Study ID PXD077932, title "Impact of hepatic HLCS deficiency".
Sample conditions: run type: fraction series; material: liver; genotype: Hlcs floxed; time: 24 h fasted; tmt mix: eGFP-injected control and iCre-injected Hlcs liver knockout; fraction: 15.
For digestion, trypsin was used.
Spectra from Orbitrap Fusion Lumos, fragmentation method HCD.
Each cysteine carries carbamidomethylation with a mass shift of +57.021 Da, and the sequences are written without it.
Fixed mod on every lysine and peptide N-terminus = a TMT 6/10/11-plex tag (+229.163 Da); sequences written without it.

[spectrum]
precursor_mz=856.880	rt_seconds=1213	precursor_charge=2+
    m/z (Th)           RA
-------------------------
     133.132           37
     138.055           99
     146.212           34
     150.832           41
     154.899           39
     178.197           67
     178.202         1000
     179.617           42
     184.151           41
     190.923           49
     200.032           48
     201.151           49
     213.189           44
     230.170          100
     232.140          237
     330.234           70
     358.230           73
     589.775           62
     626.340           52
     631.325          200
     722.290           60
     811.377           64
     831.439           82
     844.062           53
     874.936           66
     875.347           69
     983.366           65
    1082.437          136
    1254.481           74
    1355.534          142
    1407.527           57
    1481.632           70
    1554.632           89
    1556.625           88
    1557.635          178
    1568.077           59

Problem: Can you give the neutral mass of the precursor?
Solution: The calculation (m/z − 1.00728) × 2 returns 1711.745 Da.

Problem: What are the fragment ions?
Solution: 230.170 -> intact tag | 232.140 -> y2 | 330.234 -> a1 | 358.230 -> b1 | 631.325 -> b4 | 722.290 -> y6 | 831.439 -> b6 | 983.366 -> y8 | 1082.437 -> y9 | 1254.481 -> y11 | 1355.534 -> y12 | 1481.632 -> b11

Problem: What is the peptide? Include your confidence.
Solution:
  QTGDVTCNCTDGR [0.99]

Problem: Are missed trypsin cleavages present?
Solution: None.